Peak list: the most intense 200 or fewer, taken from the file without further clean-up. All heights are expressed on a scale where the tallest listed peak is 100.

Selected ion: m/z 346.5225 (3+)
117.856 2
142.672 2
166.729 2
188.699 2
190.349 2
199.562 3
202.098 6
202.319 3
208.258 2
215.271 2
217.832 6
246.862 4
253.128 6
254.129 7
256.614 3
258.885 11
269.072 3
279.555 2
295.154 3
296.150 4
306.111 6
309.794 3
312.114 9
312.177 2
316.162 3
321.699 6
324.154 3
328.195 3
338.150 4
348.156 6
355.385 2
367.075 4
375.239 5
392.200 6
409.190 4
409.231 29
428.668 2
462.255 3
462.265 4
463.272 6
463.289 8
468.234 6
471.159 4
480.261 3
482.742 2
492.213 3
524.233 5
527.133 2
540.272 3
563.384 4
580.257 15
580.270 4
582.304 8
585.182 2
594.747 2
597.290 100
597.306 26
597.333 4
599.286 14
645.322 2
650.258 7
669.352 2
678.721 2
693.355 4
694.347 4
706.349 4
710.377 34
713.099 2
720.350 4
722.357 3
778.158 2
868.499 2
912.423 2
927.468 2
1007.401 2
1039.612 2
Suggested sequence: DIVLGMPHR
Probability: 0.99
Alternatives: none
Modified residues: none
Bond coverage: 5 of 8
Protein's organism: Caulobacter vibrioides
Neutral mass: 1036.546 Da
Stretches of unproven order: D1-V3, H8-R9
Matched peaks:
mz,ion
295.154,y2-17
312.177,y2
392.200,y3-17
409.231,y3
540.272,y4
580.270,y5-17
597.290,y5
693.355,y6-17
710.377,y6

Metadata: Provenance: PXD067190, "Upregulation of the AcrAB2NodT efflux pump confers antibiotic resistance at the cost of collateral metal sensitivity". Sample species: Caulobacter vibrioides. Sample conditions: material: whole cells (total protein fraction). Digestion of the proteins employed trypsin. MS/MS acquired on timsTOF Pro.